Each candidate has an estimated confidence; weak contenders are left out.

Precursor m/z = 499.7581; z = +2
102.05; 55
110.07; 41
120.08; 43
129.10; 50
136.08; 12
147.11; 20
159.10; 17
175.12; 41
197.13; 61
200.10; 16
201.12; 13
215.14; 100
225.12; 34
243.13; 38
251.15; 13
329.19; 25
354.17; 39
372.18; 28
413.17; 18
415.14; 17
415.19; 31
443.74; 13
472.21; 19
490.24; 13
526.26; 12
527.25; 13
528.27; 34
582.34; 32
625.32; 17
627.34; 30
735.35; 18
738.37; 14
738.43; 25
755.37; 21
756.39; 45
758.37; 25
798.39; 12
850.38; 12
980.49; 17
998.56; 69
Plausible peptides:
1. ELEVIHCR, firm, 99%
Modified residues: none
Error: +0.1 ppm
Matched intensity: 47%
Cleavages seen: 5 of 7
Precursor neutral mass: 997.502 Da
Identified fragments: 102.05: a1, 110.07: imm(H), 175.12: y1, 215.14: a2, 225.12: b2-H2O, 243.13: b2, 251.15: int. IH, 354.17: b3-H2O, 372.18: b3, 415.19: y3, 528.27: y4, 627.34: y5, 738.37: y6-H2O, 756.39: y6

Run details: Species: Nicotiana benthamiana. Experimental condition: material: leaf nuclear fractions and isolated Cajal bodies; extract: fluorescence-activated sorted nuclei and particles, crosslink reversed; method: label-free, Orbitrap Exploris 480, top20 HCD; pooled peak list. Proteins were proteolysed with trypsin. The software merged each recognised isotope cluster into one peak at charge 1.